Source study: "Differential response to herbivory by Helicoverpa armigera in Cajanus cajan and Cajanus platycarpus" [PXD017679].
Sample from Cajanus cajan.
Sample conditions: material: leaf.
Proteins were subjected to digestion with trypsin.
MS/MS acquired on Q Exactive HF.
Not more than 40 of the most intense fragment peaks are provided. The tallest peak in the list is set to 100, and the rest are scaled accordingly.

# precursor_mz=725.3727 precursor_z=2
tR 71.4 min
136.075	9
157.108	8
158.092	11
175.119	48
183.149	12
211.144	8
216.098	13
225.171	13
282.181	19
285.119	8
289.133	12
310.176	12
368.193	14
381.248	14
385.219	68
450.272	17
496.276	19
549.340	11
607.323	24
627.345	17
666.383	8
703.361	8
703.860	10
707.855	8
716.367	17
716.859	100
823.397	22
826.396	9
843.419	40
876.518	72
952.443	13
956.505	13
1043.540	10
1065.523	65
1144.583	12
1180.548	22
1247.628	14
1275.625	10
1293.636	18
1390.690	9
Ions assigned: [(175.12, "y1 +R"), (607.32, "y5"), (823.40, "y7 +SE"), (952.44, "y8 +E"), (1065.52, "y9 +L"), (1180.55, "y10 +D"), (1293.64, "y11 +L"), (385.22, "b3 +RLD"), (627.35, "b5 +LE"), (843.42, "b7 +SE"), (956.51, "b8 +L"), (1043.54, "b9 +S"), (1144.58, "b10 +T"), (1275.63, "b11 +M"), (157.11, "y1-H2O"), (158.09, "y1-NH3"), (289.13, "y2-NH3"), (368.19, "b3-NH3"), (826.40, "b7-NH3"), (1247.63, "a11"), (716.37, "prec-H2O++"), (716.86, "prec-NH3++")]
Shortlist:
- RLDLESELSTMR: 0.99
Modified residues: none; Monoisotopic mass: 1448.7293 Da; Share of listed intensity explained: 68%; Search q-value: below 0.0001; Protein: Alpha-1,4 glucan phosphorylase (KK1_015613, A0A151SZD7); Protein positions: 421-432; Neutral mass: 1448.731 Da; Residues the ladder does not order: S6-E7